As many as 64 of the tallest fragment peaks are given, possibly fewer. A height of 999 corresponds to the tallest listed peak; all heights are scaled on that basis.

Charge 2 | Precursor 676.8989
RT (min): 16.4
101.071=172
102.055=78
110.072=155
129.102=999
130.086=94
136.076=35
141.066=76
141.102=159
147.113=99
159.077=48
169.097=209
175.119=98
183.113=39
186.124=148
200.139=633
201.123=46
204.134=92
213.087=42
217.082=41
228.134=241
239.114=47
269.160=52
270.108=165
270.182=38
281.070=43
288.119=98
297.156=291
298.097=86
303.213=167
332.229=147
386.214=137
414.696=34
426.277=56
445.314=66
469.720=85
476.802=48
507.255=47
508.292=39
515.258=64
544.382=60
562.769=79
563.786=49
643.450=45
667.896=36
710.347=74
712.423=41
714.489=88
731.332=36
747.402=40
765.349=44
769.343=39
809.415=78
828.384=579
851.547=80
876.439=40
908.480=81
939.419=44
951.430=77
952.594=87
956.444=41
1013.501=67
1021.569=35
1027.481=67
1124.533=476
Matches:
1. GTEITHAVVIK[Carbamidomethyl]K (confidence 75%)
Peak assignments:
129.102	y1-H2O
270.108	b3-H2O
110.072	Imm-H
332.229	y2
147.113	y1
288.119	b3
130.086	y1-NH3
714.489	y6
952.594	y8
908.480	b9
851.547	y7
102.055	Imm-E
809.415	b8
141.066	b2-H2O
710.347	b7
445.314	y3
544.382	y4
426.277	y7²⁺
159.077	b2
476.802	y8²⁺
643.450	y5
270.182	int. AVV
667.896	precursor-H2O²⁺
1021.569	b10

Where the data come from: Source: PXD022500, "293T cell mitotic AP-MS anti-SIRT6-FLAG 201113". Source organism: Homo sapiens. Sample conditions: strain: HEK293T; material: cells; treatment: paclitaxel (mitotic arrest); time: mitosis; medium: DMEM with 10% fetal bovine serum; extract: anti-FLAG immunoprecipitation, in-gel digest. Proteins were proteolysed with trypsin. Fragmentation: HCD; instrument: Q Exactive HF.